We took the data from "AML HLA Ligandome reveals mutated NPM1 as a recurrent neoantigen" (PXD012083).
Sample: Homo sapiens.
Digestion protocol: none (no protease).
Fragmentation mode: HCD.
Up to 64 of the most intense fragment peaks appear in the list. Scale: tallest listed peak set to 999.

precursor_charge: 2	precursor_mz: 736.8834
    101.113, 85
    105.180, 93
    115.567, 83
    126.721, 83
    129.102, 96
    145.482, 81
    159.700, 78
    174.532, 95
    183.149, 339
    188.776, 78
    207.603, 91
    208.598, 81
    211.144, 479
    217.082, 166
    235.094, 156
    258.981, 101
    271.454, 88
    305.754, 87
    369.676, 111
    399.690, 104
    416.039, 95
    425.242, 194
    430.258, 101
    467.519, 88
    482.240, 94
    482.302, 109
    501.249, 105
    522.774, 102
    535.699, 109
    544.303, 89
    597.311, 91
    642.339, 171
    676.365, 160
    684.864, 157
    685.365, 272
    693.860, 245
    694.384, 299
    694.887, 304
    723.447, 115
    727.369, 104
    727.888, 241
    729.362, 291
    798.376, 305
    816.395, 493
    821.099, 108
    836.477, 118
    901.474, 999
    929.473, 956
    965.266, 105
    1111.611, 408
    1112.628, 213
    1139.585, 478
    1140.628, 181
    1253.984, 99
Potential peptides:
- RETNLDSLPLVDT (prob. 99%)
Molecular formula: C62H105N17O24
Calculated monoisotopic mass: 1471.7518 Da
Share of listed intensity explained: 30%
Source protein: Vimentin (VIM, P08670)
Precursor neutral mass: 1471.752 Da
Order not fixed by the main ion series: R1-N4, L5-D6, P9-V11, D12-T13
Ions assigned:
217.082  y2-H2O
235.094  y2
399.690  b7-H2O(2+)
425.242  PLVD internal
501.249  b4
544.303  y5
597.311  b5-NH3
727.888  p-H2O(2+)
729.362  b6
798.376  b7-H2O
816.395  b7
929.473  b8